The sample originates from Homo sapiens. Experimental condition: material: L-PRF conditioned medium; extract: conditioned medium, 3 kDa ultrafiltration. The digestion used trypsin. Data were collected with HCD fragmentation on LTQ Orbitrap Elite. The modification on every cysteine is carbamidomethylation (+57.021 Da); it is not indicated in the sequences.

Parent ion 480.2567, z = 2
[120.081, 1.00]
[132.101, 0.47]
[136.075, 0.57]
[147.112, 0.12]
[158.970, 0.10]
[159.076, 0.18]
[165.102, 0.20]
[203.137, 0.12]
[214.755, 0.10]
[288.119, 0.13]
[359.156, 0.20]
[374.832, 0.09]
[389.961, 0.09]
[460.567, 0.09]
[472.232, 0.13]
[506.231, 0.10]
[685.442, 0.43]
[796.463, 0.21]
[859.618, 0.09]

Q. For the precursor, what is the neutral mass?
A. With 1.00728 as the proton mass, (m/z − 1.00728) × 2 = 958.499 Da.

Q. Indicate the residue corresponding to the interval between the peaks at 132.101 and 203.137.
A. They sit 71.036 apart, and that matches alanine (A) (residue mass 71.037).

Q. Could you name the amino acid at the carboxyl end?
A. Leucine or isoleucine [L/I].

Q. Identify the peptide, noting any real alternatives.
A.
1. TGEAIVDAAL (0.99)

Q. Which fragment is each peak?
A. 132.10 (y1); 203.14 (y2); 159.08 (b2); 288.12 (b3); 359.16 (b4); 472.23 (b5)

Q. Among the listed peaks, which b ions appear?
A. b2, b3, b4 and b5.